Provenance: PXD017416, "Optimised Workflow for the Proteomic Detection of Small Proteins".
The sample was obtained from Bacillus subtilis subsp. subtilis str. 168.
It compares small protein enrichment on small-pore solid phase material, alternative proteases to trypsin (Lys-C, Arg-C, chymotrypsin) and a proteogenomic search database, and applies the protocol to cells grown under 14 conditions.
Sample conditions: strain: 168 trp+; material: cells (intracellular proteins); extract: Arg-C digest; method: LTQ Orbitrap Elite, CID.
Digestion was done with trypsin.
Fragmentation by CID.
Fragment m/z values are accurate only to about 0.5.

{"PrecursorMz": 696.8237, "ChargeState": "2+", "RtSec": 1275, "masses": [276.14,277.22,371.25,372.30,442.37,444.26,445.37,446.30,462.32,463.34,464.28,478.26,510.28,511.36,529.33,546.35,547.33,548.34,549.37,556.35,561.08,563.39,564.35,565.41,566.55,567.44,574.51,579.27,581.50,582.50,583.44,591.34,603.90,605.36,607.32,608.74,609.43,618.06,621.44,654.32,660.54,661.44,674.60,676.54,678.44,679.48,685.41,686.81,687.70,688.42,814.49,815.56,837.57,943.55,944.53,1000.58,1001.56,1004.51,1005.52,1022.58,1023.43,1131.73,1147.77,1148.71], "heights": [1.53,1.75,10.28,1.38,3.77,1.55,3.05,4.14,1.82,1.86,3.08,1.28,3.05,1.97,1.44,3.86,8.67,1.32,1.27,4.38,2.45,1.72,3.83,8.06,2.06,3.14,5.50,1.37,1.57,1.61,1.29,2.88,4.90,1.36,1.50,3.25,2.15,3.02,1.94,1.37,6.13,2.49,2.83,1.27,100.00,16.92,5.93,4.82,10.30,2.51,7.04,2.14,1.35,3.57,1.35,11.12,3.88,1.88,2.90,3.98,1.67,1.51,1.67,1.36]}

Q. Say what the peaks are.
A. y3 +PVR = 371.25, y4 +A = 442.37, y5 +N = 556.35, y6 +E = 685.41, y7 +E = 814.49, y8 +E = 943.55, y9 +G = 1000.58, y10²⁺ +F = 574.51, y11²⁺ +S = 618.06, b10 = 1022.58, y10-H2O²⁺ = 565.41, b10-NH3 = 1005.52, precursor-H2O²⁺ = 687.70, y3 13C = 372.30, y7 13C = 815.56, y8 13C = 944.53, y9 13C = 1001.56, b10 13C = 1023.43

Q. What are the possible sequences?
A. TGSFGEEENAPVR
Reliability: 99%